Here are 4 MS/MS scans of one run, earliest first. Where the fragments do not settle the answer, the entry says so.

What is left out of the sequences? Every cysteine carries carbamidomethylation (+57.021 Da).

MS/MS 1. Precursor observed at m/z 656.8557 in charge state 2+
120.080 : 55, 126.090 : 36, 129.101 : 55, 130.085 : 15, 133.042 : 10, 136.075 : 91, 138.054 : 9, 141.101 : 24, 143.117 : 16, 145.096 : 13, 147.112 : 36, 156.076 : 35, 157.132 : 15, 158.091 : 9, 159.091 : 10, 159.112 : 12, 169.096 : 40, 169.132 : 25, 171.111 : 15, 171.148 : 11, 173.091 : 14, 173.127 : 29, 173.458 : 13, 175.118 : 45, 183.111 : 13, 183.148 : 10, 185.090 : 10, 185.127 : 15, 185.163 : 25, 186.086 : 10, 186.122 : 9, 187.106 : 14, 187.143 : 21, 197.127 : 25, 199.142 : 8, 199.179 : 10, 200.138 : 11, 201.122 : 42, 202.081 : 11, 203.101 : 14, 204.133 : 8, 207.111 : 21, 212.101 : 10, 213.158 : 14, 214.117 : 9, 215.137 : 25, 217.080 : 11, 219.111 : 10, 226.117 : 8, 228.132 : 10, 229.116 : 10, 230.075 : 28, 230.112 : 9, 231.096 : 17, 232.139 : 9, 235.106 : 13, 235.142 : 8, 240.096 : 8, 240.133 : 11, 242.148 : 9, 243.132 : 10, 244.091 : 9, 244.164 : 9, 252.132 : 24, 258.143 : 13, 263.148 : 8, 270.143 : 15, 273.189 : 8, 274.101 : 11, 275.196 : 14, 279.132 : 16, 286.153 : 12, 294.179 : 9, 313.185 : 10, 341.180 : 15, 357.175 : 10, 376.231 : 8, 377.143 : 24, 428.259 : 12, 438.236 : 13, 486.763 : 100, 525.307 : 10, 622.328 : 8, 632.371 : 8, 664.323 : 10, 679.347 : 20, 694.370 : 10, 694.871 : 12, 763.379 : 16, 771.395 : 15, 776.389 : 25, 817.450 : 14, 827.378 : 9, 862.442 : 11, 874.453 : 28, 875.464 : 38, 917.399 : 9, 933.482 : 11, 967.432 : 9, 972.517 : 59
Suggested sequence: ATPAPPVGPALGQH
ID confidence: almost certain, 99%
Chemical formula: C59H93N17O17; Calculated monoisotopic mass: 1311.6935 Da; Matched intensity: 22%; Cleavages seen: 7 of 13; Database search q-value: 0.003
Labelled peaks: 145.10: a2; 156.08: y1; 173.09: b2; 226.12: int(GPA); 242.15: a3; 252.13: b3-H2O; 270.14: b3; 294.18: int(PPV); 313.19: a4; 341.18: b4; 438.24: b5; 486.76: y10 2+; 622.33: y6; 679.35: y7; 875.46: y9; 972.52: y10

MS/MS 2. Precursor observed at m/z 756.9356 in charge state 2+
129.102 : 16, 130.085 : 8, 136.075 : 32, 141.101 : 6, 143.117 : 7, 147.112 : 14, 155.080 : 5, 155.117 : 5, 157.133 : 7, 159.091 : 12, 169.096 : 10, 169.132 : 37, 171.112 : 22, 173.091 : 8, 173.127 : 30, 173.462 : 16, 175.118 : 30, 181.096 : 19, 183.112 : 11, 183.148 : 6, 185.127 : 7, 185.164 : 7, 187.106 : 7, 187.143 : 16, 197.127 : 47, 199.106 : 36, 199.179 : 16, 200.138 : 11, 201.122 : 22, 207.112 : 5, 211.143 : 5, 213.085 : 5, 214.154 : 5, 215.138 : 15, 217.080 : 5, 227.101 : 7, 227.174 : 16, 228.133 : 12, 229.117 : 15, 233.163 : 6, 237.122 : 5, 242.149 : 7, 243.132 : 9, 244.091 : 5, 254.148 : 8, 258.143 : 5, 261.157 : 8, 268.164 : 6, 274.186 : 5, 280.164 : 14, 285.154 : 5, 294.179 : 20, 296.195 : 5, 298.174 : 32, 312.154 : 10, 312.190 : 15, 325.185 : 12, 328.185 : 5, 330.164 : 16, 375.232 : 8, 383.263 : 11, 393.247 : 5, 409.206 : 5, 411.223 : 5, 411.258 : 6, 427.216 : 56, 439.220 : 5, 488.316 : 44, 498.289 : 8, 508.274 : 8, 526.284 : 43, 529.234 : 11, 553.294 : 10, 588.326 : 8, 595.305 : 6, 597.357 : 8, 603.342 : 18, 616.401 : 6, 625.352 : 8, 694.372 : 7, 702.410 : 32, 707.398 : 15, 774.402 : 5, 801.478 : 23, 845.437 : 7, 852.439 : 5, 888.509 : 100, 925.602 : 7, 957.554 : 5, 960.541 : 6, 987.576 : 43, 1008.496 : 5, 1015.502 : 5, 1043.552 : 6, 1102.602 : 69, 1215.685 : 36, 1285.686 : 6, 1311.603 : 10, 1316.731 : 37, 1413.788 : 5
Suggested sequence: no reliable match

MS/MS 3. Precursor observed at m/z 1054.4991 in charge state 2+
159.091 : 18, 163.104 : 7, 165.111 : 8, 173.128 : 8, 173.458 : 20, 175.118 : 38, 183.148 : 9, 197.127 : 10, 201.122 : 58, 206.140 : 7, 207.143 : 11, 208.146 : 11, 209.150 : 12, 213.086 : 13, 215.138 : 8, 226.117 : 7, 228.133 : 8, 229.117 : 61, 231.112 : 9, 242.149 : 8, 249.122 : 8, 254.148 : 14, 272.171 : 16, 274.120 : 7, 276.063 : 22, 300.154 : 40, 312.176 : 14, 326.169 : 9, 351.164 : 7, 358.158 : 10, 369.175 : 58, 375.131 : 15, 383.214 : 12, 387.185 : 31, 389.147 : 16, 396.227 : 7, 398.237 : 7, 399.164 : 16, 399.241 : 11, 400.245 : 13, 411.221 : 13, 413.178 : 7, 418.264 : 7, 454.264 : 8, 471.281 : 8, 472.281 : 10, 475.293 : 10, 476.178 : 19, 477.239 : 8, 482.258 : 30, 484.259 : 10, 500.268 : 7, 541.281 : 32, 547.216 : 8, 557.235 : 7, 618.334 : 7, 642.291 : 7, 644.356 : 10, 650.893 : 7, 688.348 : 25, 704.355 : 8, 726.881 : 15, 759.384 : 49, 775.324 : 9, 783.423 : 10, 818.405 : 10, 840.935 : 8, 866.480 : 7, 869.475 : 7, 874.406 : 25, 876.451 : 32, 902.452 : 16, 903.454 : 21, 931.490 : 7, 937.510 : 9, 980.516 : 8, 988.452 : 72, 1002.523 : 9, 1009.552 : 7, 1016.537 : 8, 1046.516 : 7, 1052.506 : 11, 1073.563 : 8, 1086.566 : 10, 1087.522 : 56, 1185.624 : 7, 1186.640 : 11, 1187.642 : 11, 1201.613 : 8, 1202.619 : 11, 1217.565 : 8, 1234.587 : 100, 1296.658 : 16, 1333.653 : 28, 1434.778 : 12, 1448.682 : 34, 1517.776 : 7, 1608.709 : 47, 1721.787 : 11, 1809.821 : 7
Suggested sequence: ELGSLCDVFVNDAFGTAHR
ID confidence: more likely than not, 75%
Other contenders: none of these [less likely, 25%]
Labelled peaks: 173.13: int(SL-CO); 175.12: y1; 201.12: int(SL); 215.14: a2; 274.12: int(LC); 276.06: int(CD); 300.15: b3; 312.18: y2; 369.18: b4-H2O; 375.13: int(CDV); 383.21: y3; 387.19: b4; 389.15: int(LCD); 476.18: int(SLCD); 482.26: b5-H2O; 484.26: y4; 500.27: b5; 541.28: y5; 642.29: b6-H2O; 688.35: y6; 759.38: y7; 775.32: b7; 988.45: y9; 1087.52: y10; 1333.65: y12; 1448.68: y13; 1608.71: y14; 1721.79: y15

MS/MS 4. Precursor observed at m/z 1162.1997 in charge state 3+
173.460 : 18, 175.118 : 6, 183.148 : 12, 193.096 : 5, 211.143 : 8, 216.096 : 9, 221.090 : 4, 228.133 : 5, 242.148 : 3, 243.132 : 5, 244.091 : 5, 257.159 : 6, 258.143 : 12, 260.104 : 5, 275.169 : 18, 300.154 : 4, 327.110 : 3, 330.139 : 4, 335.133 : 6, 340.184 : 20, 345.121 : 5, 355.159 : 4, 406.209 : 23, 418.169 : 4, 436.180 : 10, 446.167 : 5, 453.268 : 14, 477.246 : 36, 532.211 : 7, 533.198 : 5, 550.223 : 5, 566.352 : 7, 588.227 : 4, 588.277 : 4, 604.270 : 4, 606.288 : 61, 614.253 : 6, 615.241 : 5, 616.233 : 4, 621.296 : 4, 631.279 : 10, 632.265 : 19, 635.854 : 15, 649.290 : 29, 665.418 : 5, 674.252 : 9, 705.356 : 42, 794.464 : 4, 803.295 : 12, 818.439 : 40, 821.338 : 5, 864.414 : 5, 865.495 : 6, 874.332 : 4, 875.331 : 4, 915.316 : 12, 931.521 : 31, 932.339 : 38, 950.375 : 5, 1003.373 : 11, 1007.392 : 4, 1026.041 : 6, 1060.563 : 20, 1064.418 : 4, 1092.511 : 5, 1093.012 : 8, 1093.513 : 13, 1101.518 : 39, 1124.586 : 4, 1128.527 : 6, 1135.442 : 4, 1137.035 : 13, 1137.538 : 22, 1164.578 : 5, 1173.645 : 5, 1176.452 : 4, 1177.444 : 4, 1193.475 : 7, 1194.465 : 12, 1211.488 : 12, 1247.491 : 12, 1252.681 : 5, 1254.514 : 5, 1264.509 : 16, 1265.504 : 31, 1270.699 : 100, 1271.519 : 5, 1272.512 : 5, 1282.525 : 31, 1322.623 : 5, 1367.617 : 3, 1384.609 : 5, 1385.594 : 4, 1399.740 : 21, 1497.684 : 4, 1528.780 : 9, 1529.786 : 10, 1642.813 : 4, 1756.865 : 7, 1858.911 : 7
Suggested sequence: GYNTNVGDEGGFAPSCTGGNEEPLELLVEAMQK isolated at M+1
ID confidence: almost certain, 99%
Chemical formula: C147H227N39O55S2; Calculated monoisotopic mass: 3482.5606 Da; Matched intensity: 79%; Cleavages seen: 25 of 32; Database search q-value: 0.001
Labelled peaks: 183.15: int(PL-CO); 193.10: a2; 211.14: int(PL); 216.10: int(NT); 221.09: b2; 243.13: int(LE); 244.09: int(NE); 257.16: y2-H2O; 258.14: y2-NH3; 260.10: int(MQ); 275.17: y2; 300.15: int(VEA); 327.11: int(PSC-H2O); 330.14: int(NTN); 335.13: b3; 340.18: int(EPL); 345.12: int(PSC); 406.21: y3; 418.17: b4-H2O; 436.18: b4; 446.17: int(PSCT); 453.27: int(PLEL); 477.25: y4; 532.21: b5-H2O; 533.20: b5-NH3; 550.22: b5; 566.35: int(PLELL); 588.28: y5-H2O; 606.29: y5; 621.30: a6; 631.28: b6-H2O; 632.27: b6-NH3; 635.85: y11 2+; 649.29: b6; 665.42: int(PLELLV); 705.36: y6; 818.44: y7; 821.34: b8; 931.52: y8; 950.38: b9; 1007.39: b10; 1060.56: y9; 1064.42: b11; 1092.51: y20-H2O 2+; 1093.01: y20-NH3 2+; 1093.51: y20-NH3 2+ iso1; 1101.52: y20 2+; 1128.53: y21-NH3 2+; 1137.04: y21 2+; 1137.54: y21 2+ iso1; 1173.65: y10; 1193.48: b12-H2O; 1194.47: b12-NH3; 1211.49: b12; 1252.68: y11-H2O; 1264.51: b13-H2O; 1265.50: b13-NH3; 1270.70: y11; 1282.53: b13; 1399.74: y12; 1528.78: y13; 1529.79: y13 iso1; 1642.81: y14; 1756.87: y16

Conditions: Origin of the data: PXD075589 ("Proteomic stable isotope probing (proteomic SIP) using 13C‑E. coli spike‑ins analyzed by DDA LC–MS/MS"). Protease: trypsin. Fragmentation by HCD; spectra measured on Orbitrap Fusion.